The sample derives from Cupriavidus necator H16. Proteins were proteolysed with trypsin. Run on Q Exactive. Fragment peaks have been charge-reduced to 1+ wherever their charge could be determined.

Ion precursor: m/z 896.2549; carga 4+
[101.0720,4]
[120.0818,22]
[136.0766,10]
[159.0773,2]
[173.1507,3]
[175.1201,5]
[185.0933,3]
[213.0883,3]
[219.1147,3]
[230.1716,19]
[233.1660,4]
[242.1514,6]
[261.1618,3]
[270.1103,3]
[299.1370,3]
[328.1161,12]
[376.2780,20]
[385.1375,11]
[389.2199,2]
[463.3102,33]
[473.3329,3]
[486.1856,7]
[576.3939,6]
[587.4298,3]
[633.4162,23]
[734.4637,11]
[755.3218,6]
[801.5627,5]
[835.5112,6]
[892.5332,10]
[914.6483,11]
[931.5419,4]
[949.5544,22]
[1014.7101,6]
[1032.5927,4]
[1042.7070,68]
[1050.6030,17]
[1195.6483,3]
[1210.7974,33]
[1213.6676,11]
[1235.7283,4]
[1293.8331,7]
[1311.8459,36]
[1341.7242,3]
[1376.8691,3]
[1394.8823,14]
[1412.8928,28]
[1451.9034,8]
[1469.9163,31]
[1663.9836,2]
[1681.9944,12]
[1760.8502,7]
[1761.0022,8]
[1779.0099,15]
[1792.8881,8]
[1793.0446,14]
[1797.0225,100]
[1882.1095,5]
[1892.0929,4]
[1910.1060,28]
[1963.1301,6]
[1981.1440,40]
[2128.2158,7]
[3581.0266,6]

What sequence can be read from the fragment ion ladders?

The precursor m/z of 896.2549 at charge 4+ translates to a neutral mass of 3580.990 Da.

y ladder (C-terminus first), start = water + proton (19.018):
y1 376.2780: +357.2602 = K(+229.16)
y2 463.3102: +87.0322 = S
y3 576.3939: +113.0837 = L/I
y4 633.4162: +57.0223 = G
y5 734.4637: +101.0475 = T
y6 835.5112: +101.0475 = T
y7 892.5332: +57.0220 = G
y8 949.5544: +57.0212 = G
y9 1050.6030: +101.0486 = T
y10 1213.6676: +163.0646 = Y
y11 1341.7242: +128.0566 = Q
Step from the final y ion to the whole peptide (MH+): 2240.27 = a gap of unknown composition

b ions: N-terminus first, starting mass one proton (1.007):
b1 587.4298: +586.4225 = K(+229.16) with the terminal +229.16
b3 801.5627: +214.1329 = a gap that may be L/I + T (this step gives no order)
b4 914.6483: +113.0856 = L/I
b5 1042.7070: +128.0587 = Q
b7 1210.7974: +168.0904 = a gap that may be A + P (this step gives no order)
b8 1311.8459: +101.0485 = T
b9 1412.8928: +101.0469 = T
b10 1469.9163: +57.0235 = G
b12 1681.9944: +212.0781 = a gap that may be D + P (this step gives no order)
b13 1797.0225: +115.0281 = D
b14 1910.1060: +113.0835 = L/I
b15 1981.1440: +71.0380 = A
b16 2128.2158: +147.0718 = F

Given the precursor mass, the b ion at 2128.2158 and the y ion at 1341.7242 break bonds that are 113.07 apart: L/I

Together the steps give [TMT6plex]-K[TMT6plex][214.1329]LQ[168.0904]TTG[212.0781]DLAFLQYTGGTTGLSK[TMT6plex], with each open stretch written as its mass. L = Leu or Ile.

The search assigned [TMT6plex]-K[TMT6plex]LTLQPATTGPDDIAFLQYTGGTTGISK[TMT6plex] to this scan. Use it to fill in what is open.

214.1329 Da is LT, whose residues add up to 214.132.
168.0904 Da is PA, whose residues add up to 168.090.
212.0781 Da is PD, whose residues add up to 212.080.
Its calculated mass is 3580.996 Da, and the precursor gives 3580.990.

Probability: 0.99
Matched peaks: 101.0720 is imm(Q) | 120.0818 is imm(F) | 136.0766 is imm(Y) | 159.0773 is int. TG | 185.0933 is int. PD-CO | 213.0883 is int. PD | 219.1147 is int. AF | 230.1716 is intact tag | 233.1660 is int. FL-CO | 242.1514 is int. LQ | 261.1618 is int. FL | 270.1103 is int. GPD | 328.1161 is int. PDD | 376.2780 is y1 | 385.1375 is int. GPDD | 389.2199 is int. FLQ | 463.3102 is y2 | 576.3939 is y3 | 587.4298 is b1 | 633.4162 is y4 | 734.4637 is y5 | 801.5627 is b3 | 835.5112 is y6 | 892.5332 is y7 | 914.6483 is b4 | 931.5419 is y8-H2O | 949.5544 is y8 | 1014.7101 is a5 | 1032.5927 is y9-H2O | 1042.7070 is b5 | 1050.6030 is y9 | 1195.6483 is y10-H2O | 1210.7974 is b7 | 1213.6676 is y10 | 1293.8331 is b8-H2O | 1311.8459 is b8 | 1341.7242 is y11 | 1394.8823 is b9-H2O | 1412.8928 is b9 | 1451.9034 is b10-H2O | 1469.9163 is b10 | 1663.9836 is b12-H2O | 1681.9944 is b12 | 1779.0099 is b13-H2O | 1797.0225 is b13 | 1882.1095 is a14 | 1892.0929 is b14-H2O | 1910.1060 is b14 | 1963.1301 is b15-H2O | 1981.1440 is b15 | 2128.2158 is b16